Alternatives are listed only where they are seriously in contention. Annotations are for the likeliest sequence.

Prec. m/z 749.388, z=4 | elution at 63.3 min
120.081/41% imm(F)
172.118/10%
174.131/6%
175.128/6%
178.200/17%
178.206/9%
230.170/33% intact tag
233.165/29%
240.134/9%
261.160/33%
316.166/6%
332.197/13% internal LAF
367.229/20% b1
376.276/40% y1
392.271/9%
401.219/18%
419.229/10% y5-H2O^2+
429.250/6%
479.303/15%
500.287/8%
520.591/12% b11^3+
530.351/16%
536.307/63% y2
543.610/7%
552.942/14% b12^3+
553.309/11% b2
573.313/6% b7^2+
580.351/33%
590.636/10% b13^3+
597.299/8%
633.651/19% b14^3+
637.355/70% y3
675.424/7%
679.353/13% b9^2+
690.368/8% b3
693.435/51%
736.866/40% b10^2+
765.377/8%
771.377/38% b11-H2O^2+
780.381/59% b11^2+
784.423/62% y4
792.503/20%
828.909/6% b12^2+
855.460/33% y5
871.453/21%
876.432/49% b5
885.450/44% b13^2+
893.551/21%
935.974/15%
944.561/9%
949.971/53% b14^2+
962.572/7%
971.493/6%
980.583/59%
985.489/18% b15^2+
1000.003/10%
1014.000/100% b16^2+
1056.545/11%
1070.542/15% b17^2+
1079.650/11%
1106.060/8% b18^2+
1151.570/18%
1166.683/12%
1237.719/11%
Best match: [TMT6plex]-HWHADLRPDDSPLEAGLAFTC[Carbamidomethyl]K[TMT6plex]
Match probability: 99%
PTMs: a TMT 6/10/11-plex tag on the N-terminus, carbamidomethylation on C21 and a TMT 6/10/11-plex tag on K22 | Formula: C128[13C]8H206N34[15N]2O38S | Calculated mass: 2993.5224 Da | Backbone bonds with an ion: 18 of 21 | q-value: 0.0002 | Organism: Mus musculus | Neutral mass: 2993.523 Da | Stretches of unproven order: A4-D5, L6-R7, P8-D9

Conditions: The origin of the sample is Mus musculus. Conditions of this sample: run type: fraction series; material: liver; genotype: Hlcs floxed; time: 24 h fasted; tmt mix: eGFP-injected control and iCre-injected Hlcs liver knockout; fraction: 6. Proteolytic enzyme: trypsin. MS/MS on Orbitrap Fusion Lumos, fragmentation by HCD.